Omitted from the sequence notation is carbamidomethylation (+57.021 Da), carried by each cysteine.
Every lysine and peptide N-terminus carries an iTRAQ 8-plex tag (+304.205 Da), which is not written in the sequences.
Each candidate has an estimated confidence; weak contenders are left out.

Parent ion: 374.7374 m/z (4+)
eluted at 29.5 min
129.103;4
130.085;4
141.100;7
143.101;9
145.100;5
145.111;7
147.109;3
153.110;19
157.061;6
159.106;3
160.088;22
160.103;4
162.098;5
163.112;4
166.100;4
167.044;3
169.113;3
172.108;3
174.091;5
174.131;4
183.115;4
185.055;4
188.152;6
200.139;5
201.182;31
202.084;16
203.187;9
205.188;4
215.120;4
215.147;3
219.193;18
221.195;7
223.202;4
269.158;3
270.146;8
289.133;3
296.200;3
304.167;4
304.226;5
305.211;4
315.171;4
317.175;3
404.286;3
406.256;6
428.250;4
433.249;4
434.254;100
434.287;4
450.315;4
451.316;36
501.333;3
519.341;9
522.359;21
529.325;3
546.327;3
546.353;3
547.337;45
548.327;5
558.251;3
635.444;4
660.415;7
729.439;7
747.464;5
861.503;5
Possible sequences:
* EIISNLAK (high, 99%)
Formula: C53[13C]14H118N16[15N]2O19; Theoretical neutral mass: 1494.9231 Da; Precursor mass error: -1.7 ppm; Intensity explained: 49%; Precursor neutral mass: 1494.920 Da; Residues the ladder does not order: none
Interpreted peaks: 202.084 [int SN] | 305.211 [whole tag] | 406.256 [a1] | 428.250 [int IISN] | 434.254 [b1] | 434.287 [y1-NH3] | 451.316 [y1] | 519.341 [a2] | 522.359 [y2] | 529.325 [b2-H2O] | 547.337 [b2] | 635.444 [y3] | 660.415 [b3] | 729.439 [b4-H2O] | 747.464 [b4] | 861.503 [b5]

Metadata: Source species: Mus musculus. Sample details: material: cultured fibroblast cells; time: 24 h treatment; medium: DMEM with 10% fetal bovine serum; mixed in run: normal NIH-3T3 and Ras-transformed NIH-3T3 cells treated with vehicle (DMSO), geldanamycin, PU-H71 or pochoxime A. The proteins underwent trypsin digestion. Source instrument: TripleTOF 5600.